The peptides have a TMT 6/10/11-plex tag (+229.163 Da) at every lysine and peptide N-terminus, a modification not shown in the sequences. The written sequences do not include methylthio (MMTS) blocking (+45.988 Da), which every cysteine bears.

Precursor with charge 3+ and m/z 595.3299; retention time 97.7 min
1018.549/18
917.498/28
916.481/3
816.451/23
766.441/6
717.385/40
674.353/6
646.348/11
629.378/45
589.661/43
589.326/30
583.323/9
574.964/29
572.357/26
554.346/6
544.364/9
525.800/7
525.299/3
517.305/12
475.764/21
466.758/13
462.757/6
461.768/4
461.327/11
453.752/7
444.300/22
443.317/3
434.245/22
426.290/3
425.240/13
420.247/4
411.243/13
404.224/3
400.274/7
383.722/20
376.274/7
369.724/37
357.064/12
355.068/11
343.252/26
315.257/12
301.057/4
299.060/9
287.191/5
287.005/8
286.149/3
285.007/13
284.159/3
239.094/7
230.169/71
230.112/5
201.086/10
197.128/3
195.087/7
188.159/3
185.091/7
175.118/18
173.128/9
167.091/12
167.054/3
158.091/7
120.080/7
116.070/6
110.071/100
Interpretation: LTQGHTTVAELTQR (high, 99%)
Modifications: only the fixed ones | Formula: C73[13C]4H131N22[15N]O25 | Theoretical neutral mass: 1782.9791 Da | Error: -6.3 ppm | Share of listed intensity explained: 71% | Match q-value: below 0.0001 | Precursor neutral mass: 1782.968 Da | Residues the ladder does not order: T12-Q13
Marked peaks: 175.118 = y1, 404.224 = y3, 517.305 = y4, 646.348 = y5, 717.385 = y6, 816.451 = y7, 917.498 = y8, 1018.549 = y9, 343.252 = b1, 444.300 = b2, 572.357 = b3, 629.378 = b4, 766.441 = b5, 383.722 = b5(2+), 434.245 = b6(2+), 158.091 = y1-NH3, 286.149 = y2-NH3, 426.290 = b2-H2O, 554.346 = b3-H2O, 425.240 = b6-H2O(2+), 475.764 = b7-H2O(2+), 525.299 = b8-H2O(2+), 315.257 = a1, 544.364 = a3, 589.326 = parent-H2O(3+), 167.091 = int. GH-CO, 195.087 = int. GH, 201.086 = int. AE, 230.112 = int. TQ, 110.071 = immonium H, 230.169 = cleaved tag, 589.661 = parent-H2O(3+) 13C

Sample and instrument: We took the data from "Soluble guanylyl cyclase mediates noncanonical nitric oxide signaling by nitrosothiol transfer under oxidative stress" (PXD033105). Organisms in this study: Mus musculus and Rattus norvegicus. The sample was digested using trypsin. Data acquired on Q Exactive HF.